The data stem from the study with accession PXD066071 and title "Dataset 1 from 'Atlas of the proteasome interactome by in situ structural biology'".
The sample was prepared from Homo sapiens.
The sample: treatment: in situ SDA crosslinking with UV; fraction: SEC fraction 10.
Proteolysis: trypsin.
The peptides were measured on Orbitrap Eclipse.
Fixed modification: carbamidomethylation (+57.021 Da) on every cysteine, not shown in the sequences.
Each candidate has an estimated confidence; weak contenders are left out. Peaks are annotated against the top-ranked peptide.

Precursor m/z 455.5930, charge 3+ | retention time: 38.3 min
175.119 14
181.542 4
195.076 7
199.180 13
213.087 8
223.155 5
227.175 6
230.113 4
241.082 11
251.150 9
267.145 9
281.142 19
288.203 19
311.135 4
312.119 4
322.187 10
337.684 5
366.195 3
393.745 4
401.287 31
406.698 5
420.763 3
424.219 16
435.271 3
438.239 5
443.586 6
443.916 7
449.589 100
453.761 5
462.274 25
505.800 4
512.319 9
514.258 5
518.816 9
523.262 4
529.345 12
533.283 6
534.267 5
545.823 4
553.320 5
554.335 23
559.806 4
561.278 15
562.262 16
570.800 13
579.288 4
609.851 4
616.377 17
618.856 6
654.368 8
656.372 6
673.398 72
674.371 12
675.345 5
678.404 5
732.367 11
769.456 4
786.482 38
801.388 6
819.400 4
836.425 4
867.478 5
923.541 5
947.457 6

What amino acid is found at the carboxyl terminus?
Arginine [R].

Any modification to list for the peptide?
No.

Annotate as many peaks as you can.
175.119 y1+
288.203 y2+
401.287 y3+
529.345 y4+
616.377 y5+
673.398 y6+
786.482 y7+
393.745 y7++
923.541 y8+
462.274 y8++
518.816 y9++
554.335 y10++
618.856 y11++
579.288 b5+
836.425 b8+
512.319 y4-NH3+
656.372 y6-NH3+
769.456 y7-NH3+
453.761 y8-NH3++
545.823 y10-NH3++
609.851 y11-H2O++
241.082 b2-NH3+
311.135 b3-H2O+
312.119 b3-NH3+
424.219 b4-H2O+
561.278 b5-H2O+
562.262 b5-NH3+
281.142 b5-H2O++
675.345 b6-NH3+
337.684 b6-H2O++
732.367 b7-NH3+
366.195 b7-H2O++
819.400 b8-NH3+
947.457 b9-NH3+
230.113 a2+
449.589 p-H2O+++
199.180 int. LL-CO
223.155 int. LH-CO
227.175 int. LL
251.150 int. LH
322.187 int. ALH
435.271 int. ALHL

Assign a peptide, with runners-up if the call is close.
1. QEALHLGSQLLR | 99%

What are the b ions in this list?
b5 and b8.